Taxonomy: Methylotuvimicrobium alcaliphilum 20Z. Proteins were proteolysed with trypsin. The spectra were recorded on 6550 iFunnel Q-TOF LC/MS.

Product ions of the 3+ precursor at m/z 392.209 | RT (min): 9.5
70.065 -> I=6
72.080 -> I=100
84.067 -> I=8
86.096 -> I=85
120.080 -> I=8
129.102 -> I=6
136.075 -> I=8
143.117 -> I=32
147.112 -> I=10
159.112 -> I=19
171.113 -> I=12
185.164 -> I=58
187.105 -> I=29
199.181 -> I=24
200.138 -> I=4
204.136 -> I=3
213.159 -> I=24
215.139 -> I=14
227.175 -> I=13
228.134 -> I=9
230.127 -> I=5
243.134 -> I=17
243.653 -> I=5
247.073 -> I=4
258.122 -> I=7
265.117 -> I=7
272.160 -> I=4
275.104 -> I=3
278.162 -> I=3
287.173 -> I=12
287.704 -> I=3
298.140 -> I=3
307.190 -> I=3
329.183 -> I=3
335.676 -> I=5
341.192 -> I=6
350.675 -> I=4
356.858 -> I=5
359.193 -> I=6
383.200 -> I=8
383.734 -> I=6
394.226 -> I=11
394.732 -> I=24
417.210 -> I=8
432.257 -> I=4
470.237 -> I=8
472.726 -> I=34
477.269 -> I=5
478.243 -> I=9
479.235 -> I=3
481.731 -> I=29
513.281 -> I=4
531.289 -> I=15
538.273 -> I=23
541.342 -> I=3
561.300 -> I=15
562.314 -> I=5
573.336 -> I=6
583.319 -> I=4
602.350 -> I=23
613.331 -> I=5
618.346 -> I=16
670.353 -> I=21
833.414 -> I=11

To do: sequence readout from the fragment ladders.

Converting the precursor at m/z 392.209 (3+) to neutral mass gives 1173.605 Da.

The y ions, taken from the C-terminus, build up from water plus a proton (19.018):
y1 147.112: +128.094 = K
y2 204.136: +57.024 = G
y3 341.192: +137.056 = H
y4 470.237: +129.045 = E
y5 583.319: +113.082 = L/I
y6 670.353: +87.034 = S
y7 833.414: +163.061 = Y
Subtracting the last y ion from MH+: 341.20 = an unassigned stretch

These singly charged ions give only part of the sequence: [341.20 Da]YSLEHGK. Each L may be isoleucine.

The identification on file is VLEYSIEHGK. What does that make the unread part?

341.20: VLE, 341.195 by calculation
Its calculated mass is 1173.603 Da, and the precursor gives 1173.605.

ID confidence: probable, 90%
Peak labels: y1 = 147.11, y2 = 204.14, y3 = 341.19, y4 = 470.24, y5 = 583.32, y6 = 670.35, y6^2+ = 335.68, y7 = 833.41, y7^2+ = 417.21, y8^2+ = 481.73, y9^2+ = 538.27, b2 = 213.16, y1-H2O = 129.10, y2-NH3 = 187.11, y8-H2O^2+ = 472.73, a2 = 185.16, internal-LE-CO = 215.14, internal-LE = 243.13, imm V = 72.08, imm L/I = 86.10, imm Y = 136.08